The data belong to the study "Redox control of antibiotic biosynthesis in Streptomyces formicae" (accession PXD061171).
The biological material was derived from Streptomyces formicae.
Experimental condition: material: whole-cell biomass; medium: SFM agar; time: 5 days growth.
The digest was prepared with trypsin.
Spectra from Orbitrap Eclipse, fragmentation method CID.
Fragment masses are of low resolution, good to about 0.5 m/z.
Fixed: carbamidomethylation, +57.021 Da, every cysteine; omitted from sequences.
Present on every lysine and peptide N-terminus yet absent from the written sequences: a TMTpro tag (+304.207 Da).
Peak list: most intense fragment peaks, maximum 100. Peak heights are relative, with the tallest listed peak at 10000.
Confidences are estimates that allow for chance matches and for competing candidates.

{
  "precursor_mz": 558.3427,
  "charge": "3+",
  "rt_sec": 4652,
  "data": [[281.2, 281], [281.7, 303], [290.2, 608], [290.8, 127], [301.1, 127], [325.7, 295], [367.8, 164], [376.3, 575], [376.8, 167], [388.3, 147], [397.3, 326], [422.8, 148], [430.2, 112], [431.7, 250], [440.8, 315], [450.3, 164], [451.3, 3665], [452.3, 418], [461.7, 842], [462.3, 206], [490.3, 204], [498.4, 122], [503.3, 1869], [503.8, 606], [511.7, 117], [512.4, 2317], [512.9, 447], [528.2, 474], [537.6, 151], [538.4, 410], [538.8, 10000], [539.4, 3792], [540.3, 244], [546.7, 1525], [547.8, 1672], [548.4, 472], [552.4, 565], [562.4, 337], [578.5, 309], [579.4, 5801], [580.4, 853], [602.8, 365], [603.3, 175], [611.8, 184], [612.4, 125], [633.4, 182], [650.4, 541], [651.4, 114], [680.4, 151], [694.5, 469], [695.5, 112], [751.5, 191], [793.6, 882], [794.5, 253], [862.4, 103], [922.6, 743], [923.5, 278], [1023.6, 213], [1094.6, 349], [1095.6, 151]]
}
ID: LYLVETAQK 0.99
Modified residues: only the fixed ones | Elemental formula: C65[13C]14H131N13[15N]4O21 | Precursor mass error: +0.4 ppm | Share of listed intensity explained: 76% | Backbone bonds with an ion: 7 of 8 | Protein match: Acetylornithine deacetylase/Succinyl-diaminopimelate desuccinylase-related deacylase (KY5_1509c, A0A291Q4V6) | Residues: 196-204 | Organism: Streptomyces formicae | Neutral mass: 1672.006 Da | Order not shown by the fragments: L1-Y2
Marked peaks: 451.3 -> y1; 579.4 -> y2; 290.2 -> y2^2; 650.4 -> y3; 325.7 -> y3^2; 751.5 -> y4; 376.3 -> y4^2; 440.8 -> y5^2; 490.3 -> y6^2; 546.7 -> y7^2; 694.5 -> b3; 793.6 -> b4; 397.3 -> b4^2; 922.6 -> b5; 461.7 -> b5^2; 1023.6 -> b6; 512.4 -> b6^2; 1094.6 -> b7; 547.8 -> b7^2; 562.4 -> y2-NH3; 503.3 -> b6-H2O^2; 538.8 -> b7-H2O^2; 452.3 -> y1+i; 580.4 -> y2+i; 651.4 -> y3+i; 695.5 -> b3+i; 794.5 -> b4+i; 923.5 -> b5+i; 1095.6 -> b7+i